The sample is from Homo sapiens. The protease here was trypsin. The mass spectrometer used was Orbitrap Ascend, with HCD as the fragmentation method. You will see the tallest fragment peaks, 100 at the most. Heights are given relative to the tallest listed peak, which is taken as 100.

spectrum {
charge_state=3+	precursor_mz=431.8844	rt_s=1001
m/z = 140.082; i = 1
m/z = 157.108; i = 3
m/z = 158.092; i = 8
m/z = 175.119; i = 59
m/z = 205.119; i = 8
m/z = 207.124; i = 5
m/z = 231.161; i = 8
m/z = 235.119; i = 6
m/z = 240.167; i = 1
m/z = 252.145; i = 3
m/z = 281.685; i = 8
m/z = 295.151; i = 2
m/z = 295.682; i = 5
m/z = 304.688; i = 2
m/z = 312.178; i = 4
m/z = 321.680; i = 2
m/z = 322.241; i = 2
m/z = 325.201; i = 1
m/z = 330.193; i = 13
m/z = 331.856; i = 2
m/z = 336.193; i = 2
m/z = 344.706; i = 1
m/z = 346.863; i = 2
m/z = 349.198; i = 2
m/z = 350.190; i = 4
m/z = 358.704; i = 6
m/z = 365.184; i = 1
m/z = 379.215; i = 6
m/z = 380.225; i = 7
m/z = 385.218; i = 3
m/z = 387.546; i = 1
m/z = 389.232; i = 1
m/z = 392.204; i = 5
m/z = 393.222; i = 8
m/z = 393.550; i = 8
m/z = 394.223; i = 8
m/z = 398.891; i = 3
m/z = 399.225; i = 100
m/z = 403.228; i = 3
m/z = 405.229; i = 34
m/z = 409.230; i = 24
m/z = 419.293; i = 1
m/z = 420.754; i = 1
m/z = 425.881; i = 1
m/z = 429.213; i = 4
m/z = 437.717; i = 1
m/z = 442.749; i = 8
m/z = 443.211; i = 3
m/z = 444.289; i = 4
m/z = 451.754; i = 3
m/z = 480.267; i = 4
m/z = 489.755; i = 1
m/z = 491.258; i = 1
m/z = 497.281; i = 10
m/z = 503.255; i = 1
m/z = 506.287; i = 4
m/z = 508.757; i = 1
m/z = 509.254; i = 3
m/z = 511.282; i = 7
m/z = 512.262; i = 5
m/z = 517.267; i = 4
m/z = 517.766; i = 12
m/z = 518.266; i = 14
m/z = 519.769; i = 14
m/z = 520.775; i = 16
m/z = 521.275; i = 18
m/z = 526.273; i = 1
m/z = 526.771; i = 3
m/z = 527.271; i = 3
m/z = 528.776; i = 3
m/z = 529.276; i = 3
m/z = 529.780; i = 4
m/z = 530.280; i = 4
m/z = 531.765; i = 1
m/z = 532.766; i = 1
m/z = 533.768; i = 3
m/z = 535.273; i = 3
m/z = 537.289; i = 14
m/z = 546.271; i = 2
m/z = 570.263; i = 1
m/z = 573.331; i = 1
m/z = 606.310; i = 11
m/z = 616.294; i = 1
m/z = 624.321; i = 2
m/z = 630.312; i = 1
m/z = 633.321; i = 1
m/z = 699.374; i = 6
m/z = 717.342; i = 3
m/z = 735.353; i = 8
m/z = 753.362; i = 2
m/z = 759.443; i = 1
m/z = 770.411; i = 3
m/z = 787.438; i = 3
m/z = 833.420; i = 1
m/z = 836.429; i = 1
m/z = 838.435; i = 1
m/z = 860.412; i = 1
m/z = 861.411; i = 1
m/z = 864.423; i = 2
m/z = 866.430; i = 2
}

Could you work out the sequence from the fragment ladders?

The precursor is at m/z 431.8844, its charge is 3+, and its neutral mass is 1292.631 Da.

y series, C-terminal residue first, counted from water plus a proton (19.018):
y1 175.119: +156.101 = R
y2 312.178: +137.059 = H
y3 409.230: +97.052 = P
y4 480.267: +71.037 = A
y5 537.289: +57.022 = G
What remains between the final y ion and the whole peptide (MH+)? 756.35 = an unread stretch

From these steps alone: (756.35 Da)GAPHR.

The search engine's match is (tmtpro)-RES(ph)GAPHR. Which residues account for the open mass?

756.35 Da is (tmtpro)-RES(ph), whose residues add up to 756.349.
Calculated mass 1292.631 Da; observed 1292.631 Da.

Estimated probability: 99%
Annotation:
175.12 → y1+
312.18 → y2+
409.23 → y3+
205.12 → y3++
480.27 → y4+
537.29 → y5+
231.16 → b1++
295.68 → b2++
443.21 → b5++
157.11 → y1-H2O+
158.09 → y1-NH3+
295.15 → y2-NH3+
392.20 → y3-NH3+
606.31 → y6-H3PO4+
735.35 → y7-H3PO4+
573.33 → b2-NH3+
330.19 → b3-H3PO4++
358.70 → b4-H3PO4++
787.44 → b5-H3PO4+
394.22 → b5-H3PO4++
442.75 → b6-H3PO4++
511.28 → b7-H3PO4++
399.23 → precursor-H3PO4+++
425.88 → precursor-H2O+++
207.12 → internal-PH-CO
235.12 → internal-PH